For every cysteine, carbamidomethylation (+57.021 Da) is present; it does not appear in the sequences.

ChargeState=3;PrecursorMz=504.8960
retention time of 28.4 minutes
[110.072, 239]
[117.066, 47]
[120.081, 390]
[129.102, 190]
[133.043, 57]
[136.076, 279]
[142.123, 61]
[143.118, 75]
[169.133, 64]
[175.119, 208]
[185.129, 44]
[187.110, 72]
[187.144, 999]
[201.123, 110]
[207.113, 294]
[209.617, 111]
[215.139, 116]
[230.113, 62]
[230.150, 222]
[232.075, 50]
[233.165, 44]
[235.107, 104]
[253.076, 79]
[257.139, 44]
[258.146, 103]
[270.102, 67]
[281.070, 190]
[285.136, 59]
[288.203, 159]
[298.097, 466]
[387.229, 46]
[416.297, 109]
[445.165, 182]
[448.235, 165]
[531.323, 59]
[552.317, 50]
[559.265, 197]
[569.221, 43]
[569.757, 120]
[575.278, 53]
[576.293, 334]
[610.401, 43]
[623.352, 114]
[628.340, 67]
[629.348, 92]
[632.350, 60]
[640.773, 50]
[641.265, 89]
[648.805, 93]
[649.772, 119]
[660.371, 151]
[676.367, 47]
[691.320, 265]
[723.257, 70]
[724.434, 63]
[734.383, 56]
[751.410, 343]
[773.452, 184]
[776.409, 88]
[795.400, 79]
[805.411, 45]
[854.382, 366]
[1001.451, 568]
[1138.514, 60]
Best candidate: TICHFYDQCLR
Reliability: near certain, 99%
Next best: nothing close
Elemental formula: C65H97N19O19S2
Theoretical neutral mass: 1511.6650 Da
Bonds covered: 9 of 10
From protein: H(+)-transporting two-sector ATPase (TGGT1_256970, S7WF08)
Position in protein: 542-552
Order taken from the database: T1-I2
Assigned peaks:
110.072  H immonium
120.081  F immonium
133.043  C(cam) immonium
136.076  Y immonium
175.119  y1
187.144  a2
215.139  b2
257.139  int. HF-CO
270.102  int. CH-CO
285.136  int. HF
288.203  y2
298.097  int. CH
445.165  int. CHF
448.235  y3
559.265  y4-NH3
569.757  y8++
576.293  y4
640.773  y9-H2O++
641.265  y9-NH3++
649.772  y9++
691.320  y5
854.382  y6
1001.451  y7
1138.514  y8

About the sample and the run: Sampled organism(s): Toxoplasma gondii GT1. Recorded for this sample: material: tachyzoites. Peptides were produced with trypsin as the protease. Acquisition instrument: Q Exactive.